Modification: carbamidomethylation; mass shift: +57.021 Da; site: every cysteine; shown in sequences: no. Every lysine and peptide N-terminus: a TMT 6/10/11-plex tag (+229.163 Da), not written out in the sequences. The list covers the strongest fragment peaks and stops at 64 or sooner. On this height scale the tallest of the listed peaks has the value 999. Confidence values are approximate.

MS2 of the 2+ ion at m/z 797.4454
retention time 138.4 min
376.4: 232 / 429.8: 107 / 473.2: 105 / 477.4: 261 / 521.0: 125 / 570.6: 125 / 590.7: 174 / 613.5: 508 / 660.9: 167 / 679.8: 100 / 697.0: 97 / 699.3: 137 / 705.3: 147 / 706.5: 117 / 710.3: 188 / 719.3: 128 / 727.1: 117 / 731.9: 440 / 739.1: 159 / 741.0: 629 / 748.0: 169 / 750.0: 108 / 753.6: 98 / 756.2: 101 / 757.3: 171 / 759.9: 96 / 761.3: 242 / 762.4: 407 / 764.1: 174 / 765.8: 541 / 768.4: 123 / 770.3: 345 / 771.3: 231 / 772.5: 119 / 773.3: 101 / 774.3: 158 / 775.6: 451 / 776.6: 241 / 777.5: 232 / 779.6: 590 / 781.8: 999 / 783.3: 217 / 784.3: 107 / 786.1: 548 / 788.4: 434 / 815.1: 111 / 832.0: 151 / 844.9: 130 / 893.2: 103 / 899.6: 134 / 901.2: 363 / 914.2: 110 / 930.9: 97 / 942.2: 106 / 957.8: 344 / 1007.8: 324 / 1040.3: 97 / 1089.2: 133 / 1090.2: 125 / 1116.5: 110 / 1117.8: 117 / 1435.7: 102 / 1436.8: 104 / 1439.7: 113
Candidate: FQFYFQQK [75%] / anything else [25%]
Precursor neutral mass: 1592.876 Da
Marked peaks: 376.4 -> y(1) +K; 779.6 -> y(4) +FQQ; 477.4 -> a(2); 788.4 -> parent-H2O++

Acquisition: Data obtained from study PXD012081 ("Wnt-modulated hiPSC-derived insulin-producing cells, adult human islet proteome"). The specimen is from Homo sapiens. Sample details: run type: fraction series; material: hiPSC-derived pancreatic endocrine cells and adult pancreatic islets (mixed in TMT pool); extract: basic pH reversed-phase peptide fraction. Enzyme: trypsin. Setup: Orbitrap Fusion, CID. Fragment tolerance: 0.5 m/z.